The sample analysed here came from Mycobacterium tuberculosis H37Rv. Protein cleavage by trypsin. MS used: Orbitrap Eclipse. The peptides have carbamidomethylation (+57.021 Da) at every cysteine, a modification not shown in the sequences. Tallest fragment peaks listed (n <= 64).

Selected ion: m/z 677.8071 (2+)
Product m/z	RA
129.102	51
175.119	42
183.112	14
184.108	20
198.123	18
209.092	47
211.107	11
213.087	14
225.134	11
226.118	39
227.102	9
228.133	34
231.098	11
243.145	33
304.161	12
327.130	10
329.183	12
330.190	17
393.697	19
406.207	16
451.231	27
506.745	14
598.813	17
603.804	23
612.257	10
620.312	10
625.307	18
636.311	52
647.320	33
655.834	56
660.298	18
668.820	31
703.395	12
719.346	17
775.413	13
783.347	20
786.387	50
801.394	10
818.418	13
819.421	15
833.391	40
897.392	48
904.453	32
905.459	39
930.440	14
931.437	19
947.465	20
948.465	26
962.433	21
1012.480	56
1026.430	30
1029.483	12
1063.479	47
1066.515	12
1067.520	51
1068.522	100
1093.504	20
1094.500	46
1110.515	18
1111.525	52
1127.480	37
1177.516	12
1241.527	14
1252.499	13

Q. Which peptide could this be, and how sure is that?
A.
#1 INTENM(+15.99)GQFER (99%)

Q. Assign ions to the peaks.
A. 175.119: y1+ | 304.161: y2+ | 451.231: y3+ | 636.311: y5+ | 783.347: y6+ | 897.392: y7+ | 1026.430: y8+ | 1127.480: y9+ | 1241.527: y10+ | 228.133: b2+ | 329.183: b3+ | 719.346: y6-CH4SO+ | 833.391: y7-CH4SO+ | 962.433: y8-CH4SO+ | 1063.479: y9-CH4SO+ | 612.257: y10-H2O++ | 211.107: b2-NH3+